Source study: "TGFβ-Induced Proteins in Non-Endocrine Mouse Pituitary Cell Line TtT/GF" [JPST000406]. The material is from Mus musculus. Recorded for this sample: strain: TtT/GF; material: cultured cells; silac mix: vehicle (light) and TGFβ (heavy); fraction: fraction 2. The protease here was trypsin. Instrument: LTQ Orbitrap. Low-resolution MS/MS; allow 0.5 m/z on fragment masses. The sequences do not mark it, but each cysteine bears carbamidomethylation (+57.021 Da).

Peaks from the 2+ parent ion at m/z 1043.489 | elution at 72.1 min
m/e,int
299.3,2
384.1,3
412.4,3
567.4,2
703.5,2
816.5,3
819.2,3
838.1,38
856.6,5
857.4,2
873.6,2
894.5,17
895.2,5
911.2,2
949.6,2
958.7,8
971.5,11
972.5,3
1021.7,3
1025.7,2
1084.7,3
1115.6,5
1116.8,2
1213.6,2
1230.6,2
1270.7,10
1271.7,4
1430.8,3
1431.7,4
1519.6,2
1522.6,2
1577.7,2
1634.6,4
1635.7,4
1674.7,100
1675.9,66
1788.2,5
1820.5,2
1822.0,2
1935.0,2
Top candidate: VAQIPFCGEIDCEDWIK(+6)
Certainty: near certain
Modified residues: a heavy SILAC label on K17 | Bond coverage: 12 of 16 | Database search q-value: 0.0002 | Organism: Mus musculus | Residues the ladder does not order: V1-A2, C12-E13, W15-K17
Labelled peaks: 299.3 b3; 412.4 b4; 567.4 y4; 816.5 b7; 838.1 y13++; 873.6 b8; 894.5 y14++; 949.6 y15-H2O++; 958.7 y15++; 971.5 y7; 972.5 y7 isotope; 1084.7 y8; 1115.6 b10; 1116.8 b10 isotope; 1230.6 b11; 1270.7 y10; 1271.7 y10 isotope; 1430.8 y11; 1431.7 y11 isotope; 1519.6 b13; 1577.7 y12; 1634.6 b14; 1635.7 b14 isotope; 1674.7 y13; 1675.9 y13 isotope